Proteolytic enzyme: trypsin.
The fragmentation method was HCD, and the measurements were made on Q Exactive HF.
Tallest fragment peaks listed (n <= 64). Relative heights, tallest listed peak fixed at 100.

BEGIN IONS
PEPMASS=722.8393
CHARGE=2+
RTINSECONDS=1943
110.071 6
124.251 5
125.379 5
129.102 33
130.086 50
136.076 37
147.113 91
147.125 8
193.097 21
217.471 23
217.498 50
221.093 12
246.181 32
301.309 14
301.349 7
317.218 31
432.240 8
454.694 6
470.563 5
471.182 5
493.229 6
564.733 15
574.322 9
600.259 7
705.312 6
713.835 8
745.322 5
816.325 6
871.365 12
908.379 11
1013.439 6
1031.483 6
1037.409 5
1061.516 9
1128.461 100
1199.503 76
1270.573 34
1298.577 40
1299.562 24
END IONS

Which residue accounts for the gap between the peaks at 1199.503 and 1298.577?
gap=99.074; residue=valine (V); residue mass=99.068

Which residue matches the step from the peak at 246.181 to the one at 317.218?
The observed gap, 71.037, agrees with the residue mass of alanine (A), 71.037.

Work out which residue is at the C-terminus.
Lysine, symbol K.

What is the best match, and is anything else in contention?
GYYSERDAADAVK (confidence 99%)

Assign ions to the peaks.
1128.461 [b_10] | 147.113 [y_1] | 1199.503 [b_11] | 130.086 [y_1-NH3] | 1298.577 [b_12] | 136.076 [Y immonium] | 1270.573 [a_12] | 129.102 [y_1-H2O] | 246.181 [y_2] | 317.218 [y_3] | 193.097 [a_2] | 564.733 [b_10++] | 871.365 [b_7] | 221.093 [b_2] | 1061.516 [y_10] | 574.322 [y_6] | 713.835 [precursor-H2O++] | 432.240 [y_4] | 600.259 [b_11++] | 1013.439 [b_9] | 471.182 [b_4]

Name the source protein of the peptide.
Calcium/calmodulin-dependent protein kinase type IV (Camk4, Q8BGR3), residues 130 to 142.

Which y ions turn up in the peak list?
y1, y2, y3, y4, y6 and y10.

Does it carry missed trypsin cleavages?
1, C-terminal to R6.